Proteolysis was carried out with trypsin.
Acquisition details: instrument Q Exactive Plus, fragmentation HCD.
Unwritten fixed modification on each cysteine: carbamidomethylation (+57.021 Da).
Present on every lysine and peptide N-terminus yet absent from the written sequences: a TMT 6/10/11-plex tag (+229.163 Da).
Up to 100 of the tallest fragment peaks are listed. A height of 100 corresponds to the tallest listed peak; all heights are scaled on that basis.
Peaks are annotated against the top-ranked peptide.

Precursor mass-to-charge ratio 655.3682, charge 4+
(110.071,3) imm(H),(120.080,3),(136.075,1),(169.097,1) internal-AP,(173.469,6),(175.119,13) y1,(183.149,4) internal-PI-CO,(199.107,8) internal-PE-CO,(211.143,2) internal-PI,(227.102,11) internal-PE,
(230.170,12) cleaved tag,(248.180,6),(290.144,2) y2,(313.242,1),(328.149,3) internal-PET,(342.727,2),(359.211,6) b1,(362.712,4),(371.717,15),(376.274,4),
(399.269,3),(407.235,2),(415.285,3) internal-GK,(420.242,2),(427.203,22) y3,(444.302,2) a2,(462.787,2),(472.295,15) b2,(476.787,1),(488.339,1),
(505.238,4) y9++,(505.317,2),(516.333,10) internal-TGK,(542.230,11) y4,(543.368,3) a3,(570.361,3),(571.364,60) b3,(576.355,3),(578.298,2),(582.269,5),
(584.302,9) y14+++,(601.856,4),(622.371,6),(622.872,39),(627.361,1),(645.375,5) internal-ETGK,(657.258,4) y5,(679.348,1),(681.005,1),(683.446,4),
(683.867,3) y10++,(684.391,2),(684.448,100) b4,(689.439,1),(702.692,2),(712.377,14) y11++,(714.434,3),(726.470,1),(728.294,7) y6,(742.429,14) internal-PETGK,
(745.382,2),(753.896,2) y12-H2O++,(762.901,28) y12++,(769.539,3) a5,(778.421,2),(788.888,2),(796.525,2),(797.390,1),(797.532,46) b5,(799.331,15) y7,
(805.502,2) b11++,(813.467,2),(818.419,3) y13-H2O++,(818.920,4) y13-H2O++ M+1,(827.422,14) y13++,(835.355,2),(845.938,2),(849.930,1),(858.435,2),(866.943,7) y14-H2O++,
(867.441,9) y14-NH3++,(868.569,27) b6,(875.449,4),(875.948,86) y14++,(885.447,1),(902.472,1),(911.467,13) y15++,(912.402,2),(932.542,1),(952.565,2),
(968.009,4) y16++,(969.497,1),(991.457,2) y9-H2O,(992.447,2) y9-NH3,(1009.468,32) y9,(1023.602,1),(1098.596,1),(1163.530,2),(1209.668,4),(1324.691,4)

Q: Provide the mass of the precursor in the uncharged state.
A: Multiplying (m/z − 1.00728) by 4 gives a neutral mass of 2617.444 Da.

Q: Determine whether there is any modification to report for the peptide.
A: None.

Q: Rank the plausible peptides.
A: EIVILAPETGKPIAADDHDR
Certainty: very strong

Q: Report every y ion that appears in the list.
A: y1, y2, y3, y4, y5, y6, y7, y9, y10, y11, y12, y13, y14, y15 and y16.

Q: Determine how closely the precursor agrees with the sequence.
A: The calculated m/z comes out at 655.3693, for an error of -1.7 ppm.

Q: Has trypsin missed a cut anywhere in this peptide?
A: Missed cleavages: none.